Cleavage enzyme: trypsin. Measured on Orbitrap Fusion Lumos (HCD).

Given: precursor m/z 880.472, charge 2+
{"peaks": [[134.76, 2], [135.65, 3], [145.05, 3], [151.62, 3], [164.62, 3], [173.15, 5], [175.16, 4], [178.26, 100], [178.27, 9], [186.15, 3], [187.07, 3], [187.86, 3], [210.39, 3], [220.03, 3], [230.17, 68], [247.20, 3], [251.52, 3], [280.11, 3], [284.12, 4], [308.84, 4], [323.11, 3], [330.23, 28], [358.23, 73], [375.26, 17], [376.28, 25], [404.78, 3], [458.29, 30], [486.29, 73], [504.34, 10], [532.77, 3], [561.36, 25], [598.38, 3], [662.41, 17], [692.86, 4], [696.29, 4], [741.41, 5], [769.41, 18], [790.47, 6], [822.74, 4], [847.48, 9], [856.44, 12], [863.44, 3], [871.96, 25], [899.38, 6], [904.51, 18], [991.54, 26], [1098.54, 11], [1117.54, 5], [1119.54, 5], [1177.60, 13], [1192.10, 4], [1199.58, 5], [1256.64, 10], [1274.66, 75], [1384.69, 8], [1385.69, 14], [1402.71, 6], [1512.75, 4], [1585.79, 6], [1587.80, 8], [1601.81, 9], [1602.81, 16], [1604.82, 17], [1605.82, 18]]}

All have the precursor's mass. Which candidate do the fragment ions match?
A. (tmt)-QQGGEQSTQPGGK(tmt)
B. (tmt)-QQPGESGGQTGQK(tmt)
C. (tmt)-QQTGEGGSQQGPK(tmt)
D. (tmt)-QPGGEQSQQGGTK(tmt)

(tmt)-QQPGESGGQTGQK(tmt), listed as B.

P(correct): 0.99
Labelled peaks:
* 187.07 = int GE
* 230.17 = cleaved tag
* 284.12 = int PGE
* 330.23 = a1+
* 358.23 = b1+
* 376.28 = y1+
* 458.29 = a2+
* 486.29 = b2+
* 504.34 = y2+
* 561.36 = y3+
* 662.41 = y4+
* 692.86 = y12-H2O++
* 741.41 = a5+
* 769.41 = b5+
* 790.47 = y5+
* 847.48 = y6+
* 856.44 = b6+
* 871.96 = precursor-NH3++
* 904.51 = y7+
* 991.54 = y8+
* 1098.54 = b9+
* 1177.60 = y10+
* 1199.58 = b10+
* 1256.64 = y11-H2O+
* 1274.66 = y11+
* 1385.69 = y12-NH3+
* 1402.71 = y12+